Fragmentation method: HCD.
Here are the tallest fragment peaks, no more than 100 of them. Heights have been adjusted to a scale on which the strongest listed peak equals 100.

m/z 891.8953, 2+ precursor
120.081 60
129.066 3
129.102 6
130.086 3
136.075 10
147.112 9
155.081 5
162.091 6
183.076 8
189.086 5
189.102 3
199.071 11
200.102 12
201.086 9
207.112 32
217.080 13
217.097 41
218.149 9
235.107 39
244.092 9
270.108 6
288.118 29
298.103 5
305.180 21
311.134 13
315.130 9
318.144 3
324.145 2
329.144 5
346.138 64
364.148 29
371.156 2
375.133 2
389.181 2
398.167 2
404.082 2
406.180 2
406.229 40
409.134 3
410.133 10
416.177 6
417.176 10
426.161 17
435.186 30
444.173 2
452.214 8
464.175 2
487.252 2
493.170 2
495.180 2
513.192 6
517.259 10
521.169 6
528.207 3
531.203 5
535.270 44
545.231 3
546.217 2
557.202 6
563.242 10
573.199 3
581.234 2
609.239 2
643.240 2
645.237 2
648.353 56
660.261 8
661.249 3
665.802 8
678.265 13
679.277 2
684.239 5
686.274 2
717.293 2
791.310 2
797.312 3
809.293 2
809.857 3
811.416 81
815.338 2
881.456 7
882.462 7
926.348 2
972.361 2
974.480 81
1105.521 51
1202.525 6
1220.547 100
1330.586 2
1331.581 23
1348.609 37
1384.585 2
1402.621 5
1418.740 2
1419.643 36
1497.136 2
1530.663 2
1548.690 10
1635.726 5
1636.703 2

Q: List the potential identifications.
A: FSEAQDMYYLETSAK [firm, 99%]

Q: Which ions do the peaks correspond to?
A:
- 120.081: imm F
- 129.102: y1-H2O
- 130.086: y1-NH3
- 136.075: imm Y
- 147.112: y1
- 183.076: internal EA-H2O
- 189.086: internal TS
- 199.071: internal SE-H2O
- 200.102: internal AQ
- 201.086: internal EA
- 207.112: a2
- 217.080: internal SE
- 217.097: b2-H2O
- 218.149: y2
- 235.107: b2
- 244.092: internal QD
- 270.108: internal SEA-H2O
- 288.118: internal SEA
- 305.180: y3
- 311.134: internal EAQ-H2O
- 315.130: internal AQD
- 329.144: internal EAQ
- 346.138: b3-H2O
- 364.148: b3
- 375.133: internal QDM
- 406.229: y4
- 416.177: internal SEAQ
- 417.176: b4-H2O
- 435.186: b4
- 444.173: internal EAQD
- 517.259: y5-H2O
- 535.270: y5
- 545.231: b5-H2O
- 546.217: b5-NH3
- 563.242: b5
- 573.199: internal DMYY
- 648.353: y6
- 660.261: b6-H2O
- 661.249: b6-NH3
- 665.802: y11-H2O++
- 678.265: b6
- 809.857: y14-NH3++
- 811.416: y7
- 974.480: y8
- 1105.521: y9
- 1202.525: y10-H2O
- 1220.547: y10
- 1330.586: y11-H2O
- 1331.581: y11-NH3
- 1348.609: y11
- 1402.621: y12-NH3
- 1419.643: y12
- 1530.663: y13-H2O
- 1548.690: y13
- 1635.726: y14

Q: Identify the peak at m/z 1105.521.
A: Ion: y9. m/z: 1105.521. Corresponds to the last 9 residues (MYYLETSAK), charge 1+.